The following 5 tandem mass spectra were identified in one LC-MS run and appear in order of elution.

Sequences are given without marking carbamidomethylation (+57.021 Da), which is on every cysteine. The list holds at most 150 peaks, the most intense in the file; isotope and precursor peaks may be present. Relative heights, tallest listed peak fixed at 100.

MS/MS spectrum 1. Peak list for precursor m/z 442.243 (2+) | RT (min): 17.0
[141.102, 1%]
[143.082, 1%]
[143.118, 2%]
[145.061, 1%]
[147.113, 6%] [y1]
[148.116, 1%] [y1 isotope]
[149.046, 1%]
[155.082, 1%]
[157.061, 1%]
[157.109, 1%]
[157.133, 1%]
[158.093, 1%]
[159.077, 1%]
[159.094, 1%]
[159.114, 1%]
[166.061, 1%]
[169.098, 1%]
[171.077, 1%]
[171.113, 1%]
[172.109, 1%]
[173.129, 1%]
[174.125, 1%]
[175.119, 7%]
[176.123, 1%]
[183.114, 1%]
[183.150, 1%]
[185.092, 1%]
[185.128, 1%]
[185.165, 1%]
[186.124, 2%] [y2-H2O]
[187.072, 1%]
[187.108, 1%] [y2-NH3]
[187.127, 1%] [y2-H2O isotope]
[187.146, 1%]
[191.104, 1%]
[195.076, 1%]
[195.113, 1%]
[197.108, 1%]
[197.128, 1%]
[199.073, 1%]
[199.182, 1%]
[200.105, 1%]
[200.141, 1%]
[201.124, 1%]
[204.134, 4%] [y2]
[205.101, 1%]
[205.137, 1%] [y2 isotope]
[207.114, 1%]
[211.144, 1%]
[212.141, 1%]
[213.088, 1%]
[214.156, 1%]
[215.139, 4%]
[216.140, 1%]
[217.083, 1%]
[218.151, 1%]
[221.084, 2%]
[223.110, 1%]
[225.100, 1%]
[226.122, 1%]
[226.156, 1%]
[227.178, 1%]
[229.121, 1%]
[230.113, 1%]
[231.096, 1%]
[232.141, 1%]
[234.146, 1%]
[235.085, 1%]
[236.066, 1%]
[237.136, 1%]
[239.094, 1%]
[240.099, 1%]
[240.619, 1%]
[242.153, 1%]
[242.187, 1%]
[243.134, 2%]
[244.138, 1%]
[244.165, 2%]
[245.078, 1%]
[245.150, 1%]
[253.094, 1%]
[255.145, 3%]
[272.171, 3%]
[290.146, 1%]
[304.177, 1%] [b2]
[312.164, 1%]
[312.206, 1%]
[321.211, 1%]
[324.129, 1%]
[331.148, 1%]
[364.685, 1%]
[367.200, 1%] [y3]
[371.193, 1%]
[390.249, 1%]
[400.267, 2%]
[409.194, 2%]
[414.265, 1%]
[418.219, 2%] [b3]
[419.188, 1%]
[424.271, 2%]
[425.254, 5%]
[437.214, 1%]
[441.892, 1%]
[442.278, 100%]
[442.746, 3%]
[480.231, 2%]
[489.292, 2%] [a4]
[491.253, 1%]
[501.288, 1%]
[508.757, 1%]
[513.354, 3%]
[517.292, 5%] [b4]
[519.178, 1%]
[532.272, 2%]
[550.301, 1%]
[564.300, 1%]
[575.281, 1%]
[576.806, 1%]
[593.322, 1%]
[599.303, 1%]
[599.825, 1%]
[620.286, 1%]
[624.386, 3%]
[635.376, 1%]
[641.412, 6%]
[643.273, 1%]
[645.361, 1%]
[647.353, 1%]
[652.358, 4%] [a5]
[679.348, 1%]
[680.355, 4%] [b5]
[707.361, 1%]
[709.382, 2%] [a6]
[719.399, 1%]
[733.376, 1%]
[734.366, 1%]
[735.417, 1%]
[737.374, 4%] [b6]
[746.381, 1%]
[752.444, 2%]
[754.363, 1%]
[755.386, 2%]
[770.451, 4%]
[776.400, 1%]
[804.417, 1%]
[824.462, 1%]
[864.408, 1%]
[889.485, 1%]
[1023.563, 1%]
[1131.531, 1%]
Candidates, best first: {"FRNVYGK": 0.95}
Probably co-isolated: LEQLKPR, 2+, precursor 442.27. Ions: y1 175.119, b2 243.134, y2 272.171, b3 371.193, y3 400.267, y4 513.354, y5 641.412, y6 770.451

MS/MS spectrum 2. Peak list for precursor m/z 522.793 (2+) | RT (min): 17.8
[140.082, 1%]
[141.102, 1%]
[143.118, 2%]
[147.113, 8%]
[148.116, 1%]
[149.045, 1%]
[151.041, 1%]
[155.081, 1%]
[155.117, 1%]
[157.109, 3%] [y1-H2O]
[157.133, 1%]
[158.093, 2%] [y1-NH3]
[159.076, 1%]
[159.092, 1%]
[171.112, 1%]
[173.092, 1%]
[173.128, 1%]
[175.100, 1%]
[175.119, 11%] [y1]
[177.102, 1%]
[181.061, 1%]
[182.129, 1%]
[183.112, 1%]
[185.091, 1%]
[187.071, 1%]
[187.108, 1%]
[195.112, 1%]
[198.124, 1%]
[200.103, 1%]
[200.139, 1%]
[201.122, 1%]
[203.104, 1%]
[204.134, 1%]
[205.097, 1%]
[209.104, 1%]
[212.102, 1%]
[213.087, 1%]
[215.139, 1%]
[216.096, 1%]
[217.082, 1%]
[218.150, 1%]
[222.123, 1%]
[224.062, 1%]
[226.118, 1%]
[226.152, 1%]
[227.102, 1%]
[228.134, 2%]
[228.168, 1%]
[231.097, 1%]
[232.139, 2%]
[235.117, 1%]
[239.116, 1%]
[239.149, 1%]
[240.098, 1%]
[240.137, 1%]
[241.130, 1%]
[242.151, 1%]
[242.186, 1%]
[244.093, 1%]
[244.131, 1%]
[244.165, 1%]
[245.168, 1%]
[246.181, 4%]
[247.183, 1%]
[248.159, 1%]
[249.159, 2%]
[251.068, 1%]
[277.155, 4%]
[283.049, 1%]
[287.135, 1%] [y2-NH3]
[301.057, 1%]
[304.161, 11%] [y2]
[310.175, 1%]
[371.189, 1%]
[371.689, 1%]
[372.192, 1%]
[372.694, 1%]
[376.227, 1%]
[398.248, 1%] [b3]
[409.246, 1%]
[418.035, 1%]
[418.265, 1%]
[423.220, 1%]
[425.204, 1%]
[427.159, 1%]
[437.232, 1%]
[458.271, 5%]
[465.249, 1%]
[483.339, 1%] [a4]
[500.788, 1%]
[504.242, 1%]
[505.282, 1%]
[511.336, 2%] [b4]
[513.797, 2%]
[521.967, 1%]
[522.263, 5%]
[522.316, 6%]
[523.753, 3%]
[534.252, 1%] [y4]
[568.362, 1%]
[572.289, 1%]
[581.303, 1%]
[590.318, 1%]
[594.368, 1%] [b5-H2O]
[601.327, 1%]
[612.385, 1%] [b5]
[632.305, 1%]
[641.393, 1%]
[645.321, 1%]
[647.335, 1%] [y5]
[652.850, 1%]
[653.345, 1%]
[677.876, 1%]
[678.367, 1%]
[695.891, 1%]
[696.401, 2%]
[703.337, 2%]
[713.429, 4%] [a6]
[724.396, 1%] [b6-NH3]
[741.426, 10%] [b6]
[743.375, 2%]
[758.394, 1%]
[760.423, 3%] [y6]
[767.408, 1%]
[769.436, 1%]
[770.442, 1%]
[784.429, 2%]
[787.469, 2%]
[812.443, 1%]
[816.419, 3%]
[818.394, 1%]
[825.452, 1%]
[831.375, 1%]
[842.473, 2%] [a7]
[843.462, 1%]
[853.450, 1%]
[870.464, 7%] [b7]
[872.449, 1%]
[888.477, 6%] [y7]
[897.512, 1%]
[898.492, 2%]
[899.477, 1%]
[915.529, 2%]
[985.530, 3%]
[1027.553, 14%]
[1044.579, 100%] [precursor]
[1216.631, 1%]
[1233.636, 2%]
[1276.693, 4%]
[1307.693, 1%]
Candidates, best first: {"RQLITEER": 0.99}

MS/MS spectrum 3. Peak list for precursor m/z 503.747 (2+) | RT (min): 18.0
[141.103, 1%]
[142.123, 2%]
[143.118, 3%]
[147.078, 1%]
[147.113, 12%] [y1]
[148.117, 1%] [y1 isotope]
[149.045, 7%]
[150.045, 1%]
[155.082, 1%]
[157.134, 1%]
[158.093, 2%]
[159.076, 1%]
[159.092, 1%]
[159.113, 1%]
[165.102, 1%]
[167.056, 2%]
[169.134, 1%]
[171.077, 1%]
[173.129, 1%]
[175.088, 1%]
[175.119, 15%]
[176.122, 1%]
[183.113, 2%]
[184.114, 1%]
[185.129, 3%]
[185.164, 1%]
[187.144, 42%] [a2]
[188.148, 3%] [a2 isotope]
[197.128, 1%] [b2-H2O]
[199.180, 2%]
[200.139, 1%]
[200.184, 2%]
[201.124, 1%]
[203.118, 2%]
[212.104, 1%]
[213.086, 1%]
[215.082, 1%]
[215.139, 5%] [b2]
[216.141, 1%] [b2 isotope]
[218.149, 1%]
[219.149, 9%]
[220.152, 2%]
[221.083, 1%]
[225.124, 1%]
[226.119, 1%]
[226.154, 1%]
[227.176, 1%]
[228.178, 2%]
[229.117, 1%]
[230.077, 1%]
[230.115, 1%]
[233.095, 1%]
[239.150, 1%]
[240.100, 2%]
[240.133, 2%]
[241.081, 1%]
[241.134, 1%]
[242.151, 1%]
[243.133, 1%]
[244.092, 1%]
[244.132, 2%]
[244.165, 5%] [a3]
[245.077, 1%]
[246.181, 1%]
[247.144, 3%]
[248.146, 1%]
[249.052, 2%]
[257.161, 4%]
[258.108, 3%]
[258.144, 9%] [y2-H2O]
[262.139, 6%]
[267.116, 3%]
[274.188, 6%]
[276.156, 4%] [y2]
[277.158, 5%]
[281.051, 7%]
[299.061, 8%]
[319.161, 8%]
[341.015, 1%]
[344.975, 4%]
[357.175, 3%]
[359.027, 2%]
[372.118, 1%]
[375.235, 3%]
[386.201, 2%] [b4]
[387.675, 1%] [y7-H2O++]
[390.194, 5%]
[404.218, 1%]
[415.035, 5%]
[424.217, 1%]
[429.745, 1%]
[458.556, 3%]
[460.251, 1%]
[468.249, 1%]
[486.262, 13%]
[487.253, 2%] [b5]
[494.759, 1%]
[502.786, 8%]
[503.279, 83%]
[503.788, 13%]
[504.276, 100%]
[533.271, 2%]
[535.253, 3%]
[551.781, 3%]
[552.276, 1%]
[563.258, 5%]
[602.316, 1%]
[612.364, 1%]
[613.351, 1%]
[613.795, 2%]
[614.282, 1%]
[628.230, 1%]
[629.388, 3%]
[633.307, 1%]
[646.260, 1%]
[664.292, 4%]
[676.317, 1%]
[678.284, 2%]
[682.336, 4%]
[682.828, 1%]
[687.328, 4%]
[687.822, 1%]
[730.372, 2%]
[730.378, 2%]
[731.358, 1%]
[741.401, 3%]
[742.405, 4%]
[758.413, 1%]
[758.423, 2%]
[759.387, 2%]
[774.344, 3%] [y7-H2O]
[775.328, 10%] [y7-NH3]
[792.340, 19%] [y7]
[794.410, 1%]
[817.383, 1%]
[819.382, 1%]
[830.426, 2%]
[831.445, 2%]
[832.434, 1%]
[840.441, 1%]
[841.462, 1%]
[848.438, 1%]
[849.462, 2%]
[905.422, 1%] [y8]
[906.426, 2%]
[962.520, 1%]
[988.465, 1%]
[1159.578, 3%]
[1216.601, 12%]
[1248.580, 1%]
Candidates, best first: {"TIGNTPM(ox)EK": 0.98}

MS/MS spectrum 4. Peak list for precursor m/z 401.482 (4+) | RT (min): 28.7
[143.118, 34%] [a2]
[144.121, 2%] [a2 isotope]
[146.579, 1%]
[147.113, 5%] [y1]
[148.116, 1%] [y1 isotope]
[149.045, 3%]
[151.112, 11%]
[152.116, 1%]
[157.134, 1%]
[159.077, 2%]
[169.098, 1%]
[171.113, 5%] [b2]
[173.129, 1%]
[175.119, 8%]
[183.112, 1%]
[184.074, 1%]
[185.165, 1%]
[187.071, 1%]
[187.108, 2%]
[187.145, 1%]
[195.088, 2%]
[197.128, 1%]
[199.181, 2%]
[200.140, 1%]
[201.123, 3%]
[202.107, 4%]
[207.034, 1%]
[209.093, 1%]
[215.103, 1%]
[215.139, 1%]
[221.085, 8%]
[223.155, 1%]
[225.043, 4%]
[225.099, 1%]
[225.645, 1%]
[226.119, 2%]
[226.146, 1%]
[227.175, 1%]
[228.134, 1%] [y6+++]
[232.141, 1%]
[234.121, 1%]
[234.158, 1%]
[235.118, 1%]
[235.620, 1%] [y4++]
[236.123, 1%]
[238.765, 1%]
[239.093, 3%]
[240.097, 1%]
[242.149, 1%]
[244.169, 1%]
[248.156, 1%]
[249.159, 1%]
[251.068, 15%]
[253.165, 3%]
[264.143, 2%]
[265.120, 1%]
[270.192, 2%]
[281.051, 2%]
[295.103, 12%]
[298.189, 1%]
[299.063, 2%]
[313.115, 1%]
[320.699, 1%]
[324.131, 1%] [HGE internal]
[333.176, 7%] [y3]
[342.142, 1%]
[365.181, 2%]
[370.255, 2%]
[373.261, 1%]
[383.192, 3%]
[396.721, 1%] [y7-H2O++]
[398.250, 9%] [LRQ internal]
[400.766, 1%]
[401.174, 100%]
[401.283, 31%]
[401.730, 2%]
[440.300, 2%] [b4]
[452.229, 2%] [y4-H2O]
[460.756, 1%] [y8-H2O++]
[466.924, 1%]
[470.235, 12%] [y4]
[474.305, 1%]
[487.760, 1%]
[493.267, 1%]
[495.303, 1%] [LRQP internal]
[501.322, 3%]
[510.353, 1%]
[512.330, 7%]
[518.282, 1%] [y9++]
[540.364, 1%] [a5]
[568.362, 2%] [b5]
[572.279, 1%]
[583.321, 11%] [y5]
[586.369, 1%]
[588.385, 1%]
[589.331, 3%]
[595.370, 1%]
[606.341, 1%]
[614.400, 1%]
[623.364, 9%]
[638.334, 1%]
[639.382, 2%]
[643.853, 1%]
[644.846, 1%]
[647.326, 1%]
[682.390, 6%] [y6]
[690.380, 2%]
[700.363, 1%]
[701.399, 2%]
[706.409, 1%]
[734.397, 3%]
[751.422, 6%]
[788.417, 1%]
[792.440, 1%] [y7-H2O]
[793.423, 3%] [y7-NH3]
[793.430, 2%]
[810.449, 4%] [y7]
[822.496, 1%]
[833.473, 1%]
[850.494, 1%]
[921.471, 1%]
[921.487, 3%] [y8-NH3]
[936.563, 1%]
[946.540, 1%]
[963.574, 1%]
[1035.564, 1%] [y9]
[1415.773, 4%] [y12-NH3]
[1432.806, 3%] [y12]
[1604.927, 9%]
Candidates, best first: {"GLLRQPQQVIHGEK": 0.99}

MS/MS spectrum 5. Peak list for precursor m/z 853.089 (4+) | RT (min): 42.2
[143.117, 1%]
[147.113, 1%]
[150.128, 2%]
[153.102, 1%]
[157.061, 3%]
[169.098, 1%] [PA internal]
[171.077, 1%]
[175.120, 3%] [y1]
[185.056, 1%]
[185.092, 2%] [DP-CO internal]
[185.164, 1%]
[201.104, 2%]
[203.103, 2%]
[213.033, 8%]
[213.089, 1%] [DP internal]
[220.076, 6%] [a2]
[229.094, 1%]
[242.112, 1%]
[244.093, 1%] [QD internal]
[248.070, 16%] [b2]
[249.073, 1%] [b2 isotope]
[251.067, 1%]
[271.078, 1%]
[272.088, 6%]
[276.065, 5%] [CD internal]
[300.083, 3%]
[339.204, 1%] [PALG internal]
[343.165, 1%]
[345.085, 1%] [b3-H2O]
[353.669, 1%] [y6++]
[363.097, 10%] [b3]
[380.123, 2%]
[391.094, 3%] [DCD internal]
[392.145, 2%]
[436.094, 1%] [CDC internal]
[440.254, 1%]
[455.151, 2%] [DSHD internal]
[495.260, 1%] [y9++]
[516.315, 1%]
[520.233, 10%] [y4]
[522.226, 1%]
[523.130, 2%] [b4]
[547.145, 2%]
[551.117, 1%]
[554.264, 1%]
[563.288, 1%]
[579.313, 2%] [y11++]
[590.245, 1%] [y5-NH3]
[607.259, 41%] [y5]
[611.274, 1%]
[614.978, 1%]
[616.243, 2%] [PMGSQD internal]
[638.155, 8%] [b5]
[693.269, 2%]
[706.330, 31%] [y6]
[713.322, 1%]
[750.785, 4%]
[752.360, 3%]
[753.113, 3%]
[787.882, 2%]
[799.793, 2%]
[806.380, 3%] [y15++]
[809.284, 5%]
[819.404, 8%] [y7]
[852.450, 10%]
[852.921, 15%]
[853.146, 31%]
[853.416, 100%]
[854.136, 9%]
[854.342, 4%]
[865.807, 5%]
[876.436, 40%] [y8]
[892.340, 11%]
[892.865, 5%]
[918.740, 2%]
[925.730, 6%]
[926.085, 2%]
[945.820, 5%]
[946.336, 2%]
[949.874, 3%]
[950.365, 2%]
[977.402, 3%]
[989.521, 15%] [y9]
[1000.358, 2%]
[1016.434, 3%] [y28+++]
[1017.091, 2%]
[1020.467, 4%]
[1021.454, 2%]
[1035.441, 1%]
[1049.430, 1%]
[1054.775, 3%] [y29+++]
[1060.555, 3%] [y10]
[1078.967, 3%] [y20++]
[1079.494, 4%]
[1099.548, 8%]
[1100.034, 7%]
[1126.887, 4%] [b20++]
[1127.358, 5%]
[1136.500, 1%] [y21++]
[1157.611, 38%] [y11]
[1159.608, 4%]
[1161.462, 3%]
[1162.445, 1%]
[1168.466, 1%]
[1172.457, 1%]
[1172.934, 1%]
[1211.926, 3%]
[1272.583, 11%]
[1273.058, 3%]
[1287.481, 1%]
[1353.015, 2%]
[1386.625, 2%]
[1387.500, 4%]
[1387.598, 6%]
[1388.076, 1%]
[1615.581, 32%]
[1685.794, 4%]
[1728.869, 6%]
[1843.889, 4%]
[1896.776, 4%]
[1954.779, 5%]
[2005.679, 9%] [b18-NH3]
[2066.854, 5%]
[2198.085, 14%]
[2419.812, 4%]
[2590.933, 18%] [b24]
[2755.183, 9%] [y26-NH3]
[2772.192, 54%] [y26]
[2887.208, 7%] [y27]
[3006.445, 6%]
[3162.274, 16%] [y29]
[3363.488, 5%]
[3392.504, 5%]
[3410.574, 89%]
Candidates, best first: {"SCDCDPMGSQDGGRCDSHDDPALGLVSGQCR": 0.99}

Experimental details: This sample is of Homo sapiens origin. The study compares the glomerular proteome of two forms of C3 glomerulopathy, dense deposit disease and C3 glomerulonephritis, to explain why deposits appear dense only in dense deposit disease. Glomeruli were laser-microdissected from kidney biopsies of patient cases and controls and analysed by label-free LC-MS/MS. FFPE kidney sections; glomeruli laser-microdissected, heat-extracted in Tris/zwittergent, reduced (TCEP), alkylated, trypsin/LysC digested; nanoLC C18 80-min gradient, DDA on Orbitrap Exploris 480 or Q Exactive HF. The sample: material: laser-microdissected glomeruli (FFPE kidney biopsy); clinical group: C3 glomerulonephritis. The protease here was trypsin.